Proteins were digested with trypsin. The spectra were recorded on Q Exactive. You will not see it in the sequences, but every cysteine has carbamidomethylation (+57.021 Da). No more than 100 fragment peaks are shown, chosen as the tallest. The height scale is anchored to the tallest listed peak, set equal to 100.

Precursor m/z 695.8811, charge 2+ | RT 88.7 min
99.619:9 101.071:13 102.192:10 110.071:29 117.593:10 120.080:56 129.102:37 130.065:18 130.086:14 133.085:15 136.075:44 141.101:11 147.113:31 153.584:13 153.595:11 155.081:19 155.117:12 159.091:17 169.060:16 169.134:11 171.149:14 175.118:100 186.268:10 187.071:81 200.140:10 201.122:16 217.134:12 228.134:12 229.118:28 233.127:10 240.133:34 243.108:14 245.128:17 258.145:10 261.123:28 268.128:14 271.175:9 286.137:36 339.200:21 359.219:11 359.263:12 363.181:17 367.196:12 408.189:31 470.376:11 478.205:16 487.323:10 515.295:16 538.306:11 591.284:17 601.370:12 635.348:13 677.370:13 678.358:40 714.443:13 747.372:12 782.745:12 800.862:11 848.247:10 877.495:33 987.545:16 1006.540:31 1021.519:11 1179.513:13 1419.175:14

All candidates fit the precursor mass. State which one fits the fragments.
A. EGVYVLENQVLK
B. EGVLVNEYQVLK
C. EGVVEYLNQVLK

C: EGVVEYLNQVLK.

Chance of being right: 99%
Annotation: y1+ at 147.11; y3+ at 359.26; y4+ at 487.32; y5+ at 601.37; y6+ at 714.44; y7+ at 877.50; y8+ at 1006.54; b2+ at 187.07; b3+ at 286.14; y1-H2O+ at 129.10; y1-NH3+ at 130.09; b2-H2O+ at 169.06; b3-H2O+ at 268.13; b4-H2O+ at 367.20; a3+ at 258.15; Imm-Q at 101.07; Imm-Y at 136.08